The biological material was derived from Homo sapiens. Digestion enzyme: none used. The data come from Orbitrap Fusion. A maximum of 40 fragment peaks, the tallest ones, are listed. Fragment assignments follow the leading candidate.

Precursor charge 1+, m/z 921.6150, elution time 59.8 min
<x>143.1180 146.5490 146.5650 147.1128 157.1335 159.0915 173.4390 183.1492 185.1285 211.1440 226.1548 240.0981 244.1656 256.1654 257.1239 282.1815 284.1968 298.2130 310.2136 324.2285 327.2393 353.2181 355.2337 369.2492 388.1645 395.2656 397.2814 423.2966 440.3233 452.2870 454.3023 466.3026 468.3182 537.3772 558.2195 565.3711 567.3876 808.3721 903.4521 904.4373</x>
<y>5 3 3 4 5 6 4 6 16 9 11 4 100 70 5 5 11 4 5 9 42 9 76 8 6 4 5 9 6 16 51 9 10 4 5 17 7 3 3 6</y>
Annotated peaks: 147.11 y1 +K, 244.17 y2 +P, 454.30 y4 +PI, 567.39 y5 +L, 185.13 b2 +IA, 298.21 b3 +L, 355.23 b4 +G, 468.32 b5 +L, 565.37 b6 +P, 226.15 y2-H2O, 157.13 a2, 327.24 a4, 440.32 a5, 537.38 a6, 183.15 int(LP-CO), 211.14 int(LP), 284.20 int(LGL), 324.23 int(LPI)
Sequence: IALGLPIPK
Certainty: 99%
Mods: none | Chemical formula: C45H80N10O10 | Matched intensity: 67% | Cleavages seen: 7 of 8 | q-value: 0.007 | Source protein: GPI ethanolamine phosphate transferase 2, catalytic subunit (PIGG, Q5H8A4) | Organism: Homo sapiens | Precursor neutral mass: 920.608 Da